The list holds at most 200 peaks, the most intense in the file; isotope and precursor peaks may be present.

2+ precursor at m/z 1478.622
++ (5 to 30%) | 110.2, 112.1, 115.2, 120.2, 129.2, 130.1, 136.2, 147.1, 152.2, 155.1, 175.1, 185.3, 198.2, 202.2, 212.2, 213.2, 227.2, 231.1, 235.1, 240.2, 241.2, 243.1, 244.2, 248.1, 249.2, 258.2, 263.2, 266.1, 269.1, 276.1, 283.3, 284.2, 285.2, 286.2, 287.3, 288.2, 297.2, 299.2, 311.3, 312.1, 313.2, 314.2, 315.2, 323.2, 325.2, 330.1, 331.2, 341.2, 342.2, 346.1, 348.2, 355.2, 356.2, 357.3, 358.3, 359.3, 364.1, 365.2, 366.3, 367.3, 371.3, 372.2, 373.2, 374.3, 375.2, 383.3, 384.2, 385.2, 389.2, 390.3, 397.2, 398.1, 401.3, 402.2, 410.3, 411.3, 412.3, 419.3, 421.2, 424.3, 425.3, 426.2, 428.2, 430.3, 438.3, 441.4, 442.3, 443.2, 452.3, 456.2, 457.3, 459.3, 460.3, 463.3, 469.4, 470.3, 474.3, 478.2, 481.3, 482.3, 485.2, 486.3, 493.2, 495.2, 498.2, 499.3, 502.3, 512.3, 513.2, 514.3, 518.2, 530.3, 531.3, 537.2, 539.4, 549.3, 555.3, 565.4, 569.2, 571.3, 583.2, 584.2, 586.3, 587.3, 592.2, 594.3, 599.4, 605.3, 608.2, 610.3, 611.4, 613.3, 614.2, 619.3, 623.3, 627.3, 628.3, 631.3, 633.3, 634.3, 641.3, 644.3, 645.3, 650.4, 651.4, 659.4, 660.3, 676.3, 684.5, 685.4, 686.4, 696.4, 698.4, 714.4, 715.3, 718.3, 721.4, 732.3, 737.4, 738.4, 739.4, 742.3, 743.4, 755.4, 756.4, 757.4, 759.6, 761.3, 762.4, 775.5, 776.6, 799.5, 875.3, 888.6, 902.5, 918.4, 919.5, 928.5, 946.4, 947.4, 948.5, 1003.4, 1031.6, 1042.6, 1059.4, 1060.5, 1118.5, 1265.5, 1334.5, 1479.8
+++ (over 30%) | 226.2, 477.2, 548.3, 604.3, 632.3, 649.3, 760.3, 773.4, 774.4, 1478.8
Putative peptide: FTDMHQWIC[+57.0215]DLEDFDDDPQASNEK 90%
PTMs: carbamidomethylation on C9
Intensity explained: 34%
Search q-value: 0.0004
Species: Escherichia coli
Precursor neutral mass: 2955.229 Da
Residues the ladder does not order: F1-T2, C9-D10, L11-D13
Annotated peaks: y1 = 147.1 | y2 = 276.1 | y3 = 390.3 | y4 = 477.2 | y5 = 548.3 | y6 = 676.3 | y7 = 773.4 | y9 = 1003.4 | y10 = 1118.5 | y11 = 1265.5 | b2 = 249.2 | b3 = 364.1 | b4 = 495.2 | b5 = 632.3 | b6 = 760.3 | b7 = 946.4 | b8 = 1059.4 | b10 = 1334.5 | y1-H2O = 129.2 | y2-H2O = 258.2 | y4-H2O = 459.3 | y5-H2O = 530.3 | b2-H2O = 231.1 | b3-H2O = 346.1 | b5-H2O = 614.2 | b6-H2O = 742.3 | b7-H2O = 928.5 | a5 = 604.3 | a6 = 732.3 | a7 = 918.4 | y7-H2O or y13^2 = 755.4 | imm(H) = 110.2 | b3 isotope = 365.2 | y4 isotope = 478.2 | y5 isotope = 549.3 | b5 isotope = 633.3 | b6 isotope = 761.3 | y7 isotope = 774.4 | b7 isotope = 947.4 | b8 isotope = 1060.5

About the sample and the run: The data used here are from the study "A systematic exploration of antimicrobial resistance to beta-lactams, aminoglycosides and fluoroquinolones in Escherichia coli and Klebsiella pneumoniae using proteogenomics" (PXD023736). organism=Escherichia coli. Experimental condition: material: cell pellet; medium: Mueller-Hinton II broth; time: overnight culture. Digestion: trypsin. MS/MS on Orbitrap Fusion Lumos, fragmentation by HCD. The fragment scans are low resolution (about ±0.5 m/z).